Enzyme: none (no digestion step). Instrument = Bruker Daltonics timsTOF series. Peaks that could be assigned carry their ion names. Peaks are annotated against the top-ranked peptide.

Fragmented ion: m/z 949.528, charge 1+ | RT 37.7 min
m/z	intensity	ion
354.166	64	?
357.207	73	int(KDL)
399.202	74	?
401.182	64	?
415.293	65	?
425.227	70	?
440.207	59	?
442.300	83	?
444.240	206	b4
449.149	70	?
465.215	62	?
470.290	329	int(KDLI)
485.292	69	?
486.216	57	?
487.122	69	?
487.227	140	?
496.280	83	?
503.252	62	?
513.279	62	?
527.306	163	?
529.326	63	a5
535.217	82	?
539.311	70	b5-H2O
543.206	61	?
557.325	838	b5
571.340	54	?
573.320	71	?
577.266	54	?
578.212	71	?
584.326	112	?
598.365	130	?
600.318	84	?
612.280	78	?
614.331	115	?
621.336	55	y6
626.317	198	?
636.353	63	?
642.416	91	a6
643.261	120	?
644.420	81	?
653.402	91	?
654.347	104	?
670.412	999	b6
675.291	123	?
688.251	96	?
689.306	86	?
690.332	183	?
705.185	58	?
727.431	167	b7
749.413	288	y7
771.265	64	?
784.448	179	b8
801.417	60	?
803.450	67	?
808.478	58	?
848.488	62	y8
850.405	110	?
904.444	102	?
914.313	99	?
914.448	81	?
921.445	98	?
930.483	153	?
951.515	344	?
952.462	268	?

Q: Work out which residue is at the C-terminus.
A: It is phenylalanine (F).

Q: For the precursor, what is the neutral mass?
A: Mass (neutral) 948.521 Da, computed as (m/z − 1.00728) × 1.

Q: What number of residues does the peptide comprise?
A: Peptide length = 9 residues.

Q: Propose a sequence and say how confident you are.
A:
1) TVKDLIGGF (high, 90%)
2) SLLKDLNF (very low, 5%)

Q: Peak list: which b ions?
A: b4, b5, b6, b7 and b8.

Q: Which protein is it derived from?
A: Ankyrin repeat and SOCS box protein 7 (ASB7, Q9H672), residues 74 to 82.

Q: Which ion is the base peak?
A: You are looking at b6 at m/z 670.412, which corresponds to the first 6 residues (TVKDLI), charge 1+.